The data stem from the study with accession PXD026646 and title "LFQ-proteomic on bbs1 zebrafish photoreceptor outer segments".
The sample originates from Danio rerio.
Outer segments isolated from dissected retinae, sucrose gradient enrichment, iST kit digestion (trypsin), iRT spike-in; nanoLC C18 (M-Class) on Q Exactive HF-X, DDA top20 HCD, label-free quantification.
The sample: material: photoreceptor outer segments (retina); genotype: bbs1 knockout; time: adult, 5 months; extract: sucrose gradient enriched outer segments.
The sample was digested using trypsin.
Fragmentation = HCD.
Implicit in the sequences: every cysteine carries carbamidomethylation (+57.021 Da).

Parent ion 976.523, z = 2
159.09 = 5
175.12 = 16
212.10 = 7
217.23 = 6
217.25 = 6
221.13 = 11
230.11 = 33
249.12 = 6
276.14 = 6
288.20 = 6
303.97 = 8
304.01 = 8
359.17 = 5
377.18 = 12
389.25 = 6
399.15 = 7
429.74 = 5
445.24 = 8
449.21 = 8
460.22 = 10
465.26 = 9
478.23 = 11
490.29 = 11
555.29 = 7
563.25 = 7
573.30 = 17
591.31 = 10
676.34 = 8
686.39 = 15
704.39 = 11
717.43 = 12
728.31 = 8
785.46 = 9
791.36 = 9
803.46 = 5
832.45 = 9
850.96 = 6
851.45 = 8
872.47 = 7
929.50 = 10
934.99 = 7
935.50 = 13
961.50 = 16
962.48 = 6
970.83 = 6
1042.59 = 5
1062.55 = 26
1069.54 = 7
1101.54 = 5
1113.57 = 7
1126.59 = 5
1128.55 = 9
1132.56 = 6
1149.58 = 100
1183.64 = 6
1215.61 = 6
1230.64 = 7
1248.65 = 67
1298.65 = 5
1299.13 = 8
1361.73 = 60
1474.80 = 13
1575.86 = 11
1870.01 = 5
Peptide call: TFQTLLVSTEDNITTIR, probability 99%
Chemical formula: C85H142N22O30
Theoretical neutral mass: 1951.0262 Da
Intensity explained: 69%
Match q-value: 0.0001
Protein: Enoyl-CoA delta isomerase 2 (eci2, A0A8M1N0S4)
Taxon: Danio rerio
Residues whose order the peaks leave open: T1-F2, N12-I13
Labelled peaks: 175.12 -> y1 | 212.10 -> internal QT-H2O | 221.13 -> a2 | 230.11 -> internal QT | 249.12 -> b2 | 276.14 -> internal FQ | 288.20 -> y2 | 359.17 -> b3-H2O | 377.18 -> b3 | 389.25 -> y3 | 460.22 -> b4-H2O | 478.23 -> b4 | 490.29 -> y4 | 573.30 -> b5-H2O | 591.31 -> b5 | 686.39 -> b6-H2O | 704.39 -> b6 | 717.43 -> y6 | 785.46 -> b7-H2O | 803.46 -> b7 | 832.45 -> y7 | 961.50 -> y8 | 1062.55 -> y9 | 1132.56 -> y10-NH3 | 1149.58 -> y10 | 1230.64 -> y11-H2O | 1248.65 -> y11 | 1361.73 -> y12 | 1474.80 -> y13 | 1575.86 -> y14